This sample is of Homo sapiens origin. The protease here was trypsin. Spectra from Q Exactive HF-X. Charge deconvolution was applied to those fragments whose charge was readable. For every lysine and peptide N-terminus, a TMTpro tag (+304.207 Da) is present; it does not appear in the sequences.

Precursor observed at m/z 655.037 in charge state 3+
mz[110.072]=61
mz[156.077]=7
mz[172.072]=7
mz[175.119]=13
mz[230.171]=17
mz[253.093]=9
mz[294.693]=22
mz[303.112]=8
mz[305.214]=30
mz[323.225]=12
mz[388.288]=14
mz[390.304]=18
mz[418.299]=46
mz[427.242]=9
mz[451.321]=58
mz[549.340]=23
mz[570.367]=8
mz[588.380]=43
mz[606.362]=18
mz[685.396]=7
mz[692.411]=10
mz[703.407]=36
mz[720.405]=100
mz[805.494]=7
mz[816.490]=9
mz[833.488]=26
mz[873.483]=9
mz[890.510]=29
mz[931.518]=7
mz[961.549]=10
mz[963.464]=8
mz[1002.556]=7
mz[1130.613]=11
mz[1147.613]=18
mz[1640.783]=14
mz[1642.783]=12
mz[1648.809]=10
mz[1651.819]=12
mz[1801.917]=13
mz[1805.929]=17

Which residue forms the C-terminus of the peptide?
Lysine, written K.

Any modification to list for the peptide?
No reportable modification.

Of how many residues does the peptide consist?
A total of 13 residues.

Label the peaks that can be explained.
720.41: b4, 110.07: imm(H), 451.32: y1, 418.30: b1, 588.38: y2, 703.41: y3, 305.21: intact tag, 890.51: b6, 833.49: b5, 549.34: b2, 294.69: y2++, 1147.61: b9, 606.36: b3, 390.30: a1, 1130.61: y8, 692.41: a4, 961.55: b7, 816.49: y4, 253.09: int. DH, 873.48: b6-NH3, 570.37: y2-H2O, 303.11: int. MGN, 931.52: y5, 1002.56: y6, 172.07: int. GN, 685.40: y3-H2O, 805.49: a5

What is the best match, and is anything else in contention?
IMGNLGAADIDHK
Posterior probability: 99%
Alternatives: none close

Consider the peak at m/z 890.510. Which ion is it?
It is b6 at m/z 890.510: the first 6 residues (IMGNLG), charge 1+.

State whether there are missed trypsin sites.
No missed sites.

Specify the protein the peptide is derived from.
Splicing factor 3B subunit 1 (SF3B1, O75533), residues 875 to 887.

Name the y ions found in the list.
y1, y2, y3, y4, y5, y6 and y8.